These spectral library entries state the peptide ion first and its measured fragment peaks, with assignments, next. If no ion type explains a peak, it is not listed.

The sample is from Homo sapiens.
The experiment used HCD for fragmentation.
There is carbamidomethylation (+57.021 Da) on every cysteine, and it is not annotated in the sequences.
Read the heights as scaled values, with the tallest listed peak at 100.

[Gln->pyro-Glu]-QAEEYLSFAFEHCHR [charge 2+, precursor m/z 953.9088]
102.055: 18 (imm E) | 110.071: 12 (imm H) | 120.080: 11 (imm F) | 136.075: 25 (imm Y)
155.081: 6 (a2) | 175.118: 27 (y1) | 183.076: 13 (b2) | 241.081: 35 (int EE-H2O)
259.092: 41 (int EE) | 284.123: 7 (a3) | 312.118: 41 (b3) | 312.175: 15 (y2)
413.165: 10 (a4) | 422.154: 7 (int EEY) | 423.151: 16 (b4-H2O) | 441.160: 100 (b4)
472.207: 18 (y3) | 552.247: 6 (y8++) | 576.227: 13 (a5) | 595.759: 11 (y9++)
604.223: 39 (b5) | 609.265: 33 (y4) | 652.302: 7 (y10++) | 717.307: 10 (b6)
733.836: 6 (y11++) | 738.307: 19 (y5) | 786.323: 8 (b7-H2O) | 804.334: 5 (b7)
885.373: 32 (y6) | 945.404: 5 (prec-NH3++) | 956.411: 38 (y7) | 1103.479: 25 (y8)
1190.514: 51 (y9) | 1303.596: 18 (y10) | 1466.654: 6 (y11)
Estimated confidence: 99%